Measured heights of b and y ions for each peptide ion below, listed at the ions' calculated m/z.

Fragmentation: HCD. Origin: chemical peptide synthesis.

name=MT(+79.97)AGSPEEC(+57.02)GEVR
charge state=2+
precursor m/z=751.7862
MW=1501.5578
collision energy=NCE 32
质荷比 | 相对强度 (%) | 归属
175.119 | 7 | y1
274.187 | 8 | y2
313.062 | 3 | b2
460.251 | 5 | y4
488.214 | 30 | y8^2
531.730 | 7 | y9^2
620.282 | 11 | y5
749.325 | 15 | y6
878.367 | 8 | y7
975.420 | 100 | y8
1062.452 | 13 | y9
1119.474 | 28 | y10
1190.511 | 11 | y11
END

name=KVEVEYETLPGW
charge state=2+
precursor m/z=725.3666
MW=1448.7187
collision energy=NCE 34
质荷比 | 相对强度 (%) | 归属
205.097 | 21 | y1
262.119 | 29 | y2
357.213 | 3 | b3
359.171 | 100 | y3
456.282 | 4 | b4
472.255 | 3 | y4
585.324 | 6 | b5
748.388 | 4 | b6
877.430 | 4 | b7
978.478 | 7 | b8
1091.562 | 10 | b9
END

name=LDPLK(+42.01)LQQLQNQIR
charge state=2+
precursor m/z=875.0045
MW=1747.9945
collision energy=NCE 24
质荷比 | 相对强度 (%) | 归属
175.119 | 6 | y1
288.203 | 3 | y2
326.171 | 3 | b3
416.262 | 3 | y3
439.255 | 2 | b4
530.305 | 10 | y4
609.361 | 19 | b5
610.356 | 2 | b10^2
655.881 | 5 | y10^2
658.363 | 13 | y5
722.445 | 14 | b6
760.949 | 100 | y12^2
771.447 | 10 | y6
818.462 | 3 | y13^2
850.503 | 6 | b7
899.506 | 14 | y7
978.562 | 6 | b8
1027.564 | 25 | y8
1091.646 | 6 | b9
1140.648 | 27 | y9
1219.704 | 3 | b10
1310.754 | 10 | y10
1333.747 | 1 | b11
1461.806 | 2 | b12
1520.891 | 1 | y12
1574.890 | 2 | b13
END

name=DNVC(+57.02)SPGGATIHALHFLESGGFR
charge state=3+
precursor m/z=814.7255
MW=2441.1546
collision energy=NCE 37
质荷比 | 相对强度 (%) | 归属
175.119 | 7 | y1
230.077 | 100 | b2
322.187 | 6 | y2
329.146 | 19 | b3
436.230 | 3 | y4
523.262 | 14 | y5
525.262 | 3 | y9^2
617.322 | 2 | y11^2
652.305 | 7 | y6
685.852 | 10 | y12^2
742.394 | 3 | y13^2
765.389 | 12 | y7
792.918 | 3 | y14^2
828.436 | 2 | y15^2
856.947 | 3 | y16^2
885.458 | 6 | y17^2
912.457 | 18 | y8
933.984 | 16 | y18^2
977.500 | 4 | y19^2
1032.484 | 2 | b20^2
1049.516 | 24 | y9
1057.516 | 3 | y20^2
1162.600 | 14 | y10
1233.637 | 20 | y11
1370.696 | 16 | y12
1483.781 | 3 | y13
1584.828 | 2 | y14
END